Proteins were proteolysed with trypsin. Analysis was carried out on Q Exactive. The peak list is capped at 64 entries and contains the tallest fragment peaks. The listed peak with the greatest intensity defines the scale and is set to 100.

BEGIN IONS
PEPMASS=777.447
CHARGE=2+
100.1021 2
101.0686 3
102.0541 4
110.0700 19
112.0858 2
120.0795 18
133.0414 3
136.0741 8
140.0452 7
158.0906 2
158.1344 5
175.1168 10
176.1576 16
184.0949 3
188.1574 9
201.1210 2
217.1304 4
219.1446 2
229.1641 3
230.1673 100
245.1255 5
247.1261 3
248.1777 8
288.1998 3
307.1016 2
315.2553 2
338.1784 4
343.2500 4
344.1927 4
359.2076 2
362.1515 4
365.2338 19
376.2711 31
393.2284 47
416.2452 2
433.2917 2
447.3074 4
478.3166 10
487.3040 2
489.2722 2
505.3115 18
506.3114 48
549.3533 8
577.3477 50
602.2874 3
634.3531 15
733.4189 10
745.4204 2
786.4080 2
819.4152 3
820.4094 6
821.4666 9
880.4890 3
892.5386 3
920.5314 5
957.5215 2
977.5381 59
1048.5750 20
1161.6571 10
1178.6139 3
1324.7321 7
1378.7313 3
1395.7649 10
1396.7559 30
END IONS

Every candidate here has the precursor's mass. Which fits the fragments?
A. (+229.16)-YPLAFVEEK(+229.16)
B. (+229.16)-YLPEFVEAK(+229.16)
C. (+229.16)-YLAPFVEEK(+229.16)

(+229.16)-YLAPFVEEK(+229.16), option C. Number of matched b and y ions: 10 for A, 7 for B and 15 for C.

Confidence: 99%
Annotation:
cleaved tag: 230.1673
y6+: 977.5381
b3+: 577.3477
b2+: 506.3114
b1+: 393.2284
y1+: 376.2711
y7+: 1048.5750
a1+: 365.2338
imm F: 120.0795
y2+: 505.3115
y3+: 634.3531
y4+: 733.4189
y8+: 1161.6571
a2+: 478.3166
b5+: 821.4666
imm Y: 136.0741
a3+: 549.3533
int(PF): 245.1255
b6+: 920.5314
int(PF-CO): 217.1304
imm E: 102.0541
int(PFV): 344.1927
b8+: 1178.6139
y5+: 880.4890
a6+: 892.5386
y2-H2O+: 487.3040
y6++: 489.2722